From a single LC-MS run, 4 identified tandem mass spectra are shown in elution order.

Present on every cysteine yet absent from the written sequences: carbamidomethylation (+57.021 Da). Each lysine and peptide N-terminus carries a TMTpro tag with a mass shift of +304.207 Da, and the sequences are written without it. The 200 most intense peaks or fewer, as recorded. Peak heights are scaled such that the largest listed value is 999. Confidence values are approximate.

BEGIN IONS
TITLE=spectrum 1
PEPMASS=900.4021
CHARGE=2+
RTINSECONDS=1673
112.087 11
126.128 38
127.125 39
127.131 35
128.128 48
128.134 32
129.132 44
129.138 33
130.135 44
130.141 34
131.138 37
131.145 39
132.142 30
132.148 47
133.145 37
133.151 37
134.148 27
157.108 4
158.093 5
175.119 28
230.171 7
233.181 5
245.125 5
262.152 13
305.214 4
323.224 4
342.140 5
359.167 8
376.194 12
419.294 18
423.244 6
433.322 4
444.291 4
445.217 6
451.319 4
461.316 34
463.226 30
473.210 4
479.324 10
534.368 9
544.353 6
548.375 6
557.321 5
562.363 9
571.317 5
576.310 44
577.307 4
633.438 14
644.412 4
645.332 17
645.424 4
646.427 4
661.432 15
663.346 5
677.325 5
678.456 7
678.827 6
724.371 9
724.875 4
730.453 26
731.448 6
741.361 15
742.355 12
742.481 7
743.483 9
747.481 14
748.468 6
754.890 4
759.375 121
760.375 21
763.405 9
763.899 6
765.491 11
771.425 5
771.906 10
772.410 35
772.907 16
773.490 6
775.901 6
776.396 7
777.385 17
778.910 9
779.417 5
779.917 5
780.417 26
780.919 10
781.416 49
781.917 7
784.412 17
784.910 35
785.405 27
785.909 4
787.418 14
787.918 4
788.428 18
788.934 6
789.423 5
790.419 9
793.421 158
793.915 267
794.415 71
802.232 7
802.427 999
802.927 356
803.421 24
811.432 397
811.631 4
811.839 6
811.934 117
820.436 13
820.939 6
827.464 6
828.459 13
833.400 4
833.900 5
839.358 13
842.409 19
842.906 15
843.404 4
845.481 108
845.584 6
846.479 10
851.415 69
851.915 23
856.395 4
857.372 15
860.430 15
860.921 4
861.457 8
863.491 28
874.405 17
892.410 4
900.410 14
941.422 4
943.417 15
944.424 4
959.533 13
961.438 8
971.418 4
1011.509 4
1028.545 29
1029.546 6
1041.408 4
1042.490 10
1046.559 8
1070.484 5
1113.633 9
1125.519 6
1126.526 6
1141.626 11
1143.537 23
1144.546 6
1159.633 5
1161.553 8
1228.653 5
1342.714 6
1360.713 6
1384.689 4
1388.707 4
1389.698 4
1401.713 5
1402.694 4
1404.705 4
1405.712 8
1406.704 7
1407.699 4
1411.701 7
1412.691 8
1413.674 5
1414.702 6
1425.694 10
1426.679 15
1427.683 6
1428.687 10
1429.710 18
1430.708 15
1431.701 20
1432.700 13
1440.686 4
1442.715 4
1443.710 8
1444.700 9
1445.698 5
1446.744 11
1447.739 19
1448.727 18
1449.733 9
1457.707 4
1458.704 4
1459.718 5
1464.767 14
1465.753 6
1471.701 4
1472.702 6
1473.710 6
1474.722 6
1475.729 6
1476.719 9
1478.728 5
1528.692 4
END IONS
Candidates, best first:
* RTVS[Phospho]DNS[Phospho]LSNSR - 95%
Theoretical neutral mass: 1798.7937 Da | Explained intensity: 26%
Fragment assignments: 112.087 Imm-R-NH3 | 126.128 reporter ion | 127.125 reporter ion | 127.131 reporter ion | 128.128 reporter ion | 128.134 reporter ion | 129.132 reporter ion | 129.138 reporter ion | 130.135 reporter ion | 130.141 reporter ion | 131.138 reporter ion | 131.145 reporter ion | 132.142 reporter ion | 132.148 reporter ion | 133.145 reporter ion | 133.151 reporter ion | 134.148 reporter ion | 157.108 y1-H2O | 158.093 y1-NH3 | 175.119 y1 | 245.125 y2-NH3 | 262.152 y2 | 305.214 intact tag | 359.167 y3-NH3 | 376.194 y3 | 433.322 a1 | 445.217 y4-H2O | 461.316 b1 | 463.226 y4 | 534.368 a2 | 544.353 b2-H2O | 562.363 b2 | 576.310 y5 | 633.438 a3 | 644.412 b3-NH3 | 645.332 y6-H3PO4 | 661.432 b3 | 730.453 b4-H3PO4 | 759.375 y7-H3PO4 | 760.375 y7-H3PO4 M+1 | 845.481 b5-H3PO4 | 846.479 b5-H3PO4 M+1 | 851.415 parent-H3PO4 2+ | 851.915 parent-H3PO4 2+ M+1 | 874.405 y8-H3PO4 | 900.410 parent 2+ | 959.533 b6-H3PO4 | 1041.408 y9-H3PO4 | 1440.686 b10-H3PO4

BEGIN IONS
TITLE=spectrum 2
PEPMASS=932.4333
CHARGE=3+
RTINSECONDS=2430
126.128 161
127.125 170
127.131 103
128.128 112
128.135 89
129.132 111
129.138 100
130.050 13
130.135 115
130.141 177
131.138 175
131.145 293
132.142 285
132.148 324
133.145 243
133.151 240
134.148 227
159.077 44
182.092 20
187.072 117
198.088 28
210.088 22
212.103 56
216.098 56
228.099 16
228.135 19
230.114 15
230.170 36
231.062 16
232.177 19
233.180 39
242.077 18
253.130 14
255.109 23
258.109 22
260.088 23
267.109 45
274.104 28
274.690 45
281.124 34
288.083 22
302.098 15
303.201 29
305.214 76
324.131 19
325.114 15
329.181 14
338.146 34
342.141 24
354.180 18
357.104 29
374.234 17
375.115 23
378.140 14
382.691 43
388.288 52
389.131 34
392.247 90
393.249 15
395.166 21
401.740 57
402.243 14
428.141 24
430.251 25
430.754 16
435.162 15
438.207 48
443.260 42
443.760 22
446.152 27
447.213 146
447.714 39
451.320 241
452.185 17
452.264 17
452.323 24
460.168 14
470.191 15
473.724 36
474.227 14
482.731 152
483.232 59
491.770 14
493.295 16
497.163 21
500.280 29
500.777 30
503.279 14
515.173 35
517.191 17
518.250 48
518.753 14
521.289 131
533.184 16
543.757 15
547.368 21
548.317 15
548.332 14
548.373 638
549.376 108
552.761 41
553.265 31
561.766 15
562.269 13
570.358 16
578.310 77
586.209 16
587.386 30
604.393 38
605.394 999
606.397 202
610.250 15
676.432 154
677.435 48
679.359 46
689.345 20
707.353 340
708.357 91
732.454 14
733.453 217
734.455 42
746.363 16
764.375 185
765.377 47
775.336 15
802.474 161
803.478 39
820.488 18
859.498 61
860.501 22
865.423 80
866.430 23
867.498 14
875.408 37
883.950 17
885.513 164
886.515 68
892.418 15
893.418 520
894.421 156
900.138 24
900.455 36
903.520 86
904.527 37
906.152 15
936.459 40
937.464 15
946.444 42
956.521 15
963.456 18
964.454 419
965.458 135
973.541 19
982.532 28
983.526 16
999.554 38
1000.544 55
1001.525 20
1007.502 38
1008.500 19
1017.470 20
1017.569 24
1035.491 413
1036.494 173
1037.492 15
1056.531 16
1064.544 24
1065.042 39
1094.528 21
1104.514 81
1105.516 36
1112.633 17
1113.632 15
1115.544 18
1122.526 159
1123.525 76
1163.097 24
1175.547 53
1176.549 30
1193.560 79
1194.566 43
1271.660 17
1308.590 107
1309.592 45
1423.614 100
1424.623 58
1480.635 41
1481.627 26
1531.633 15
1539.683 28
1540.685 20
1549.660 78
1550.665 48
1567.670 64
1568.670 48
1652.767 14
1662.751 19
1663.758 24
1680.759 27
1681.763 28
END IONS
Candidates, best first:
* SEGEGEAASADDGSLNTS[Phospho]GAGPK - 99%
Theoretical neutral mass: 2794.2791 Da | Explained intensity: 81%
Fragment assignments: 126.128 reporter ion | 127.125 reporter ion | 127.131 reporter ion | 128.128 reporter ion | 128.135 reporter ion | 129.132 reporter ion | 129.138 reporter ion | 130.135 reporter ion | 130.141 reporter ion | 131.138 reporter ion | 131.145 reporter ion | 132.142 reporter ion | 132.148 reporter ion | 133.145 reporter ion | 133.151 reporter ion | 134.148 reporter ion | 159.077 int. AS | 187.072 int. EG | 198.088 int. NT-H2O | 212.103 int. AAS-H2O | 216.098 int. NT | 228.135 int. LN | 230.114 int. AAS | 231.062 int. DD | 242.077 int. DGS-H2O | 258.109 int. GEA | 260.088 int. DGS | 274.104 int. SAD | 274.690 y2 2+ | 288.083 int. DDG | 302.098 int. ADD | 303.201 y3 2+ | 305.214 intact tag | 329.181 int. LNT | 375.115 int. DDGS | 389.131 int. SADD | 392.247 b1 | 393.249 b1 M+1 | 401.740 y6-H3PO4 2+ | 402.243 y6-H3PO4 2+ M+1 | 451.320 y1 | 452.264 y7-H3PO4 2+ | 452.323 y1 M+1 | 493.295 a2 | 503.279 b2-H2O | 521.289 b2 | 548.373 y2 | 549.376 y2 M+1 | 578.310 b3 | 587.386 y3-H2O | 605.394 y3 | 606.397 y3 M+1 | 676.432 y4 | 677.435 y4 M+1 | 679.359 a4 | 689.345 b4-H2O | 707.353 b4 | 708.357 b4 M+1 | 733.453 y5 | 734.455 y5 M+1 | 746.363 b5-H2O | 764.375 b5 | 765.377 b5 M+1 | 802.474 y6-H3PO4 | 803.478 y6-H3PO4 M+1 | 865.423 a6 | 866.430 a6 M+1 | 875.408 b6-H2O | 893.418 b6 | 894.421 b6 M+1 | 900.455 y6 | 903.520 y7-H3PO4 | 904.527 y7-H3PO4 M+1 | 936.459 a7 | 937.464 a7 M+1 | 946.444 b7-H2O | 964.454 b7 | 965.458 b7 M+1 | 1007.502 a8 | 1008.500 a8 M+1 | 1017.569 y8-H3PO4 | 1035.491 b8 | 1036.494 b8 M+1 | 1037.492 b8 M+2 | 1094.528 a9 | 1104.514 b9-H2O | 1105.516 b9-H2O M+1 | 1115.544 y8 | 1122.526 b9 | 1123.525 b9 M+1 | 1175.547 b10-H2O | 1176.549 b10-H2O M+1 | 1193.560 b10 | 1194.566 b10 M+1 | 1308.590 b11 | 1309.592 b11 M+1 | 1423.614 b12 | 1424.623 b12 M+1 | 1480.635 b13 | 1481.627 b13 M+1 | 1539.683 a14 | 1540.685 a14 M+1 | 1549.660 b14-H2O | 1550.665 b14-H2O M+1 | 1567.670 b14 | 1568.670 b14 M+1 | 1652.767 a15 | 1662.751 b15-H2O | 1663.758 b15-H2O M+1 | 1680.759 b15 | 1681.763 b15 M+1

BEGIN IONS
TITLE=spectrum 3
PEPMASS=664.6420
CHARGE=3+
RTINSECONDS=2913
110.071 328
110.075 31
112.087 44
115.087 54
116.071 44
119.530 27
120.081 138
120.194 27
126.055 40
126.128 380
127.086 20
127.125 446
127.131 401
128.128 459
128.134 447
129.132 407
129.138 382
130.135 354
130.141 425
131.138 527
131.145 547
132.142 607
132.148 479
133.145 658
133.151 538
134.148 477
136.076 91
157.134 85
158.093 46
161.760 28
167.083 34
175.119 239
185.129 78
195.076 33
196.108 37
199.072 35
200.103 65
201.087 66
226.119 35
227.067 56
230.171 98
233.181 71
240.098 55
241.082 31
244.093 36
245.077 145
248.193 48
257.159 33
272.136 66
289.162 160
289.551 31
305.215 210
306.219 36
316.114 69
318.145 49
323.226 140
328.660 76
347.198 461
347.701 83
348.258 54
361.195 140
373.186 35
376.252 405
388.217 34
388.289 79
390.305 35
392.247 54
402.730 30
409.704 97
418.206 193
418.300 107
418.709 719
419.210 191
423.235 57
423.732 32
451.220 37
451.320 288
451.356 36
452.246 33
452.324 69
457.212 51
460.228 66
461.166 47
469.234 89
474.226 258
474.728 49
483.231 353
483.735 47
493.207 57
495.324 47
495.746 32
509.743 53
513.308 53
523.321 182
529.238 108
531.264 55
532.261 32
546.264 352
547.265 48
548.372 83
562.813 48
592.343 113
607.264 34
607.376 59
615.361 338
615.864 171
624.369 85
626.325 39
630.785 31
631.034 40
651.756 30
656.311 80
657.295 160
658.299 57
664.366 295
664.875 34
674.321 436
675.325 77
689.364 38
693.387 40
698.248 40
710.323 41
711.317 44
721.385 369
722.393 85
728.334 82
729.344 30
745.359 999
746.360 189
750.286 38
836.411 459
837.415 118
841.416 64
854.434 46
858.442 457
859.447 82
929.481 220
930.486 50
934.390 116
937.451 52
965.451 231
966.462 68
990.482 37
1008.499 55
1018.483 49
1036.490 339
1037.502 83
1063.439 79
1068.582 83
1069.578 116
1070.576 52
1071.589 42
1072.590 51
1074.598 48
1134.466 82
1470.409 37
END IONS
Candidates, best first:
* AFS[Phospho]EDEALAQQENR - 99%
Theoretical neutral mass: 1990.8958 Da | Explained intensity: 68%
Fragment assignments: 112.087 Imm-R-NH3 | 120.081 Imm-F | 126.128 reporter ion | 127.125 reporter ion | 127.131 reporter ion | 128.128 reporter ion | 128.134 reporter ion | 129.132 reporter ion | 129.138 reporter ion | 130.135 reporter ion | 130.141 reporter ion | 131.138 reporter ion | 131.145 reporter ion | 132.142 reporter ion | 132.148 reporter ion | 133.145 reporter ion | 133.151 reporter ion | 134.148 reporter ion | 157.134 int. AL-CO | 158.093 y1-NH3 | 175.119 y1 | 185.129 int. AL | 200.103 int. AQ | 201.087 int. EA | 227.067 int. ED-H2O | 244.093 int. EN | 245.077 int. ED | 272.136 y2-NH3 | 289.162 y2 | 305.215 intact tag | 306.219 intact tag M+1 | 316.114 int. DEA | 328.660 y5-H2O 2+ | 348.258 a1 | 373.186 y6 2+ | 376.252 b1 | 418.206 y3 | 495.324 a2 | 523.321 b2 | 529.238 y4-NH3 | 546.264 y4 | 547.265 y4 M+1 | 592.343 b3-H3PO4 | 656.311 y5-H2O | 657.295 y5-NH3 | 658.299 y5-NH3 M+1 | 674.321 y5 | 675.325 y5 M+1 | 721.385 b4-H3PO4 | 722.393 b4-H3PO4 M+1 | 728.334 y6-NH3 | 745.359 y6 | 746.360 y6 M+1 | 836.411 b5-H3PO4 | 837.415 b5-H3PO4 M+1 | 841.416 y7-NH3 | 858.442 y7 | 859.447 y7 M+1 | 929.481 y8 | 930.486 y8 M+1 | 934.390 b5 | 965.451 b6-H3PO4 | 966.462 b6-H3PO4 M+1 | 1036.490 b7-H3PO4 | 1037.502 b7-H3PO4 M+1 | 1063.439 b6 | 1134.466 b7

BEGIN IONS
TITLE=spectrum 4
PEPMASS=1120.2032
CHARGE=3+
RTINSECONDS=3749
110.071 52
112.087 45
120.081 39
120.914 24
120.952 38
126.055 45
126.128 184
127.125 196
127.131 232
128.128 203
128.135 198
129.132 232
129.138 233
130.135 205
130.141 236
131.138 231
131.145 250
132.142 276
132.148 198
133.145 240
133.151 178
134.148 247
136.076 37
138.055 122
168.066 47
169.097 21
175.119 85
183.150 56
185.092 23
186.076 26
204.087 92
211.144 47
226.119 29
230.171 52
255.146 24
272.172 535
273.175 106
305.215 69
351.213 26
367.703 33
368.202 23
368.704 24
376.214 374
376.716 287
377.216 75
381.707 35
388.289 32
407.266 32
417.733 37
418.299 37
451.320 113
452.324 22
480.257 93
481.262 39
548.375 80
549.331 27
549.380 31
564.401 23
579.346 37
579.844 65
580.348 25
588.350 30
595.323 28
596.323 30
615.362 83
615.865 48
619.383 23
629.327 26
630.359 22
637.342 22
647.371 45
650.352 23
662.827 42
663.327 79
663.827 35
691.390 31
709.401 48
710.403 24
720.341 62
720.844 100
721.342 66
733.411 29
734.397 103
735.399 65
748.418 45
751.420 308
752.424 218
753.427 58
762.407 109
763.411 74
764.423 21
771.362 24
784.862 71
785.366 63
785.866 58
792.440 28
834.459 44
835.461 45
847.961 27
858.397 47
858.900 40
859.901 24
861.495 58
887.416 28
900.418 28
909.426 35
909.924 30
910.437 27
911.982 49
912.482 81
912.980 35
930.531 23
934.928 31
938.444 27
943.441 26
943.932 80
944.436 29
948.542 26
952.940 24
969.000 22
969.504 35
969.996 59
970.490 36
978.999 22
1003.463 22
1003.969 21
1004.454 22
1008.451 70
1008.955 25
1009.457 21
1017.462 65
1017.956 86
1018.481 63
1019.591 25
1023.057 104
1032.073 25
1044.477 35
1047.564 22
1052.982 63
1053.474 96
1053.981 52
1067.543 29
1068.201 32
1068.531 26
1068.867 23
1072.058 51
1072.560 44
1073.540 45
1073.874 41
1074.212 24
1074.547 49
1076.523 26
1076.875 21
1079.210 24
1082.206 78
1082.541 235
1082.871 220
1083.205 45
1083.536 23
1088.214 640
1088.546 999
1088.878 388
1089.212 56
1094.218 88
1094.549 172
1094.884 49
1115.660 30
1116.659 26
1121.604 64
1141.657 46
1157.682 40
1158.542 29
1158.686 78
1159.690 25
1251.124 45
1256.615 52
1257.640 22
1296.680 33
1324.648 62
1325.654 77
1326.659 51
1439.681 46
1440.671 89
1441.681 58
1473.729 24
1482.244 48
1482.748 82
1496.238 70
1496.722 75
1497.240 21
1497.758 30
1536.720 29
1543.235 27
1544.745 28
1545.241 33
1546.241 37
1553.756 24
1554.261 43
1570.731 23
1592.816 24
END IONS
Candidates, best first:
* GREDVSNFDDEFTSEAPILT[Phospho]PPREPR - 90%
Theoretical neutral mass: 3357.5839 Da | Explained intensity: 49%
Fragment assignments: 112.087 Imm-R-NH3 | 120.081 Imm-F | 126.128 reporter ion | 127.125 reporter ion | 127.131 reporter ion | 128.128 reporter ion | 128.135 reporter ion | 129.132 reporter ion | 129.138 reporter ion | 130.135 reporter ion | 130.141 reporter ion | 131.138 reporter ion | 131.145 reporter ion | 132.142 reporter ion | 132.148 reporter ion | 133.145 reporter ion | 133.151 reporter ion | 134.148 reporter ion | 175.119 y1 | 255.146 y2-NH3 | 272.172 y2 | 273.175 y2 M+1 | 305.215 intact tag | 351.213 int. PPR | 367.703 y6-NH3 2+ | 368.202 y6-NH3 2+ M+1 | 376.214 y6 2+ | 376.716 y6 2+ M+1 | 377.216 y6 2+ M+2 | 381.707 b4 2+ | 417.733 y7-H3PO4 2+ | 480.257 int. PPRE | 481.262 int. PPRE M+1 | 579.346 y10-H3PO4 2+ | 619.383 a3 | 630.359 b3-NH3 | 637.342 y5-NH3 | 662.827 b9 2+ | 720.341 b10 2+ | 720.844 b10 2+ M+1 | 721.342 b10 2+ M+2 | 733.411 y6-H2O | 734.397 y6-NH3 | 735.399 y6-NH3 M+1 | 751.420 y6 | 752.424 y6 M+1 | 753.427 y6 M+2 | 762.407 b4 | 763.411 b4 M+1 | 784.862 b11 2+ | 785.366 b11 2+ M+1 | 785.866 b11 2+ M+2 | 834.459 y7-H3PO4 | 835.461 y7-H3PO4 M+1 | 858.397 b12 2+ | 858.900 b12 2+ M+1 | 969.000 y17-H3PO4 2+ | 969.504 y17-H3PO4 2+ M+1 | 1008.451 b15-NH3 2+ | 1008.955 b15-NH3 2+ M+1 | 1009.457 b15-NH3 2+ M+2 | 1157.682 y10-H3PO4 | 1324.648 b9 | 1325.654 b9 M+1 | 1326.659 b9 M+2 | 1439.681 b10

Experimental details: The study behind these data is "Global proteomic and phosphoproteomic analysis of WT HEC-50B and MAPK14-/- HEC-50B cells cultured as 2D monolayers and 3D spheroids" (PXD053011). The sample originates from Homo sapiens. Peptides were produced with trypsin as the protease. Acquisition: HCD on Orbitrap Exploris 480.